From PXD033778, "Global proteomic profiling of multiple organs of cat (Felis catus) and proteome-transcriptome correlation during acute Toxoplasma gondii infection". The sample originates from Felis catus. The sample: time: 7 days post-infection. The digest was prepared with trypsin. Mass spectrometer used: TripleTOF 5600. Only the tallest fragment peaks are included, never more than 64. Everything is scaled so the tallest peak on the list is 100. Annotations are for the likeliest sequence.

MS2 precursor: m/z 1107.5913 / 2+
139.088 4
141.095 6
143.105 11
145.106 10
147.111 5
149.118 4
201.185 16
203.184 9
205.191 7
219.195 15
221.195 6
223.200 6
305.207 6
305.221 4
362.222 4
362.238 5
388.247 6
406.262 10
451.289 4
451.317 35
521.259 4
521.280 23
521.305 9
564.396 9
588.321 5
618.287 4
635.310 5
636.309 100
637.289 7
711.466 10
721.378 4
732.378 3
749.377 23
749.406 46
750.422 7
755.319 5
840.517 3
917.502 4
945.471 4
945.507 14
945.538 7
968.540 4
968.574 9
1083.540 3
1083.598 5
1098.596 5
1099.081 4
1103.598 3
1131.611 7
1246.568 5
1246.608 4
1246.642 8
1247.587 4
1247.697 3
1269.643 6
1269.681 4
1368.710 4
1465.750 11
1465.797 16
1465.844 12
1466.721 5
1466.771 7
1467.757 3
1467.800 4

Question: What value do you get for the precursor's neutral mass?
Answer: Using (m/z − 1.00728) × 2, the mass is 2213.168 Da.

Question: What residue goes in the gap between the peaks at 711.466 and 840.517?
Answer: The gap amounts to 129.051; the matching residue is glutamate (E) at residue mass 129.043.

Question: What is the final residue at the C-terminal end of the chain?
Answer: That is lysine (K).

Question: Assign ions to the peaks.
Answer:
406.262  b1
451.317  y1
521.280  b2
564.396  y2
636.309  b3
711.466  y3
749.406  b4
840.517  y4
945.507  b6
968.574  y5
1083.598  y6
1098.596  parent-H2O++
1099.081  parent-NH3++
1103.598  a7
1131.611  b7
1246.642  b8
1269.681  y7
1465.797  y9

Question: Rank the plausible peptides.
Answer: [iTRAQ8plex]-TDDIPVWDQEFLK[iTRAQ8plex]
Probability: 99%

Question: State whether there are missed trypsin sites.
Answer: Missed sites: 0.

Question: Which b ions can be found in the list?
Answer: b1, b2, b3, b4, b6, b7 and b8.

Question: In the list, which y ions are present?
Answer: y1, y2, y3, y4, y5, y6, y7 and y9.

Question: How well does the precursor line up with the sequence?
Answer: Error in ppm: -6.7 (calculated m/z 1107.5988).